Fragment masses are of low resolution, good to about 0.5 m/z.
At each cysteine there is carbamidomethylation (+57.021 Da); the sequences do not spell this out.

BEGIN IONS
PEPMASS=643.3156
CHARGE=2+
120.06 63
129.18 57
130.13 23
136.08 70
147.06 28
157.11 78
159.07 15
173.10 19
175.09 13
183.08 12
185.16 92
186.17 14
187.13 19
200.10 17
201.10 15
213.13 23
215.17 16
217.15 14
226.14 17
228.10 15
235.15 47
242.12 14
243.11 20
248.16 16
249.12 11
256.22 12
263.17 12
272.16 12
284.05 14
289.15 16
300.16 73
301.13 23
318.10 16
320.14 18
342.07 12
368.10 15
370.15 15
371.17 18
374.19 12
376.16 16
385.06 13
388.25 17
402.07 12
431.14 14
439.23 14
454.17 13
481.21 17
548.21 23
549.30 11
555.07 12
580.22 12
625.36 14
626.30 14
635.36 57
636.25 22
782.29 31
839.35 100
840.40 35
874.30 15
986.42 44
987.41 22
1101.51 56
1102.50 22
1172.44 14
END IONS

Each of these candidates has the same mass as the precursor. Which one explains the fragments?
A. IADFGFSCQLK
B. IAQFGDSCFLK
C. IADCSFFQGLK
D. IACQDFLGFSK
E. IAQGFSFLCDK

(A)
Matched b and y ions per candidate: 12 for A, 5 for B, 7 for C, 4 for D and 7 for E.

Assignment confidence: 99%
Assigned peaks:
120.06 → imm. F
147.06 → y1
157.11 → a2
185.16 → b2
242.12 → y2-H2O
243.11 → y2-NH3
272.16 → a3
300.16 → b3
318.10 → y5++
370.15 → y3-H2O
371.17 → y3-NH3
388.25 → y3
548.21 → y4
635.36 → y5
636.25 → y5 isotope
782.29 → y6
839.35 → y7
840.40 → y7 isotope
986.42 → y8
987.41 → y8 isotope
1101.51 → y9
1102.50 → y9 isotope
1172.44 → y10